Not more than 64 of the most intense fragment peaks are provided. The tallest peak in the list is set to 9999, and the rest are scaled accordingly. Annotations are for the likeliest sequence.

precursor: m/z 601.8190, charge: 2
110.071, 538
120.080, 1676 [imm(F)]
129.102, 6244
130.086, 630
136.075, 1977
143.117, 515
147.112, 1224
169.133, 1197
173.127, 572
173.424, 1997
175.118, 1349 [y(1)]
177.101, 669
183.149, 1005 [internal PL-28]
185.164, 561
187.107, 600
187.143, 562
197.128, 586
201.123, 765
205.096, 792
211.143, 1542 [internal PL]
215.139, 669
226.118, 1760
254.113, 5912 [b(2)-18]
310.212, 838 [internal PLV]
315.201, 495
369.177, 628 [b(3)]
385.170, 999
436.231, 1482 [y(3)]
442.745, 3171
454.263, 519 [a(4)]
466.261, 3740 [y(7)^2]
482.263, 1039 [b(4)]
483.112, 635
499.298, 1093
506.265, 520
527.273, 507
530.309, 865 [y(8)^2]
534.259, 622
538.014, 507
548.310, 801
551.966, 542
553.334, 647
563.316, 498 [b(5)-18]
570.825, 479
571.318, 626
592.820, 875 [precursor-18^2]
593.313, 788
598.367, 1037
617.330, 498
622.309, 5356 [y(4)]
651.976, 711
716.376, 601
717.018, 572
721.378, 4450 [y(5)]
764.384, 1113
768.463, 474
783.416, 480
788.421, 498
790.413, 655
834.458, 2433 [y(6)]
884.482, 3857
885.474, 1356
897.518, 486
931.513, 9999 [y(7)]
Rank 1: [Formyl]-DKPLVWFNR
Confidence: probable
Monoisotopic mass: 1201.6244 Da | Precursor mass error: -0.8 ppm | Cleavages seen: 7 of 8 | Protein: Substrate-binding domain-containing protein (WMQ36_30060, A0ABV1DFR0) | Observed mass: 1201.623 Da | Residues whose order the peaks leave open: F7-N8

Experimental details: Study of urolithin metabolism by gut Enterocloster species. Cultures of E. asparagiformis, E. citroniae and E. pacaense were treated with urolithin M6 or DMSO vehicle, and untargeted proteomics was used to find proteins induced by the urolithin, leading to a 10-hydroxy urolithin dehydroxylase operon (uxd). Sample details: material: cell lysate; treatment: vehicle (DMSO); time: 4 h. Digestion enzyme: trypsin. Mass spectrometer used: Orbitrap Fusion.